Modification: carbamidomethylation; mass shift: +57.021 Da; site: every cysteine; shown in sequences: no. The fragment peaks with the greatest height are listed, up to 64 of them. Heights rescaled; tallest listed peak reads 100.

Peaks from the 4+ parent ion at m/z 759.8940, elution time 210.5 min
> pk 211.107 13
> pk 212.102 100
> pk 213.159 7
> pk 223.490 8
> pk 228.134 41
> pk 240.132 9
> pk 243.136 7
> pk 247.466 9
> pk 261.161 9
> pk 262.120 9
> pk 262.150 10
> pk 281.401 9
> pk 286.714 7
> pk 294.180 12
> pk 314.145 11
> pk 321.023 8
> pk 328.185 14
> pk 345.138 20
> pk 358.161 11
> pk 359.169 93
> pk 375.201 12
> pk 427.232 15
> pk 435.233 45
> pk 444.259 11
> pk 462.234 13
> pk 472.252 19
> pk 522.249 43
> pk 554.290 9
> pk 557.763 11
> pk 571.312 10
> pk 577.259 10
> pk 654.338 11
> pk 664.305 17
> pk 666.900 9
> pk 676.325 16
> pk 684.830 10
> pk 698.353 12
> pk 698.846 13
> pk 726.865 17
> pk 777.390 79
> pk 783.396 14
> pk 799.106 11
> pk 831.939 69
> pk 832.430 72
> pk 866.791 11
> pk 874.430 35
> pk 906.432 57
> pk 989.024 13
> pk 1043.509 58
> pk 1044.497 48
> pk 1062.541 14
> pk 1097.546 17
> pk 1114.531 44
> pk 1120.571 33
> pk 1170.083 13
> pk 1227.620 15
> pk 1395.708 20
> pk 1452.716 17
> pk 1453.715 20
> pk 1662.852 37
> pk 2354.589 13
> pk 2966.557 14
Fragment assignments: 345.14: y4 | 664.31: y6 | 777.39: y7 | 906.43: y8 | 1043.51: y9 | 522.25: y9(2+) | 1114.53: y10 | 557.76: y10(2+) | 1227.62: y11 | 1395.71: y13 | 698.35: y13(2+) | 1452.72: y14 | 726.87: y14(2+) | 783.40: y15(2+) | 1662.85: y16 | 831.94: y16(2+) | 989.02: y19(2+) | 1062.54: y20(2+) | 866.79: y24(3+) | 228.13: b2 | 1453.72: y27-17(2+) | 211.11: b2-17 | 212.10: internal NP | 213.16: internal LV | 243.14: internal EL | 261.16: internal FL | 262.12: internal NF | 328.19: internal LVD | 359.17: internal PNF | 375.20: internal NFL | 462.23: internal FGKE | 472.25: internal PNFL
Possible peptides:
  LNPNFLVDFGKEPLGPALAHELRYPGGD | 99%
Molecular formula: C140H210N36O40; Calculated monoisotopic mass: 3035.5505 Da; Mass error: -1.2 ppm; Species: Homo sapiens; Measured neutral mass: 3035.547 Da; Order taken from the database: L1-N2, P3-N4, F5-D8, G10-E12, P16-A17, R23-Y24, P25-D28

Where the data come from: Species: Homo sapiens. Conditions of this sample: material: colon mucosa biopsy (sigmoid); clinical group: ulcerative colitis (non-inflamed tissue); method: nanoLC C18, Q Exactive Plus, positive DDA, label-free. Fragmentation by HCD.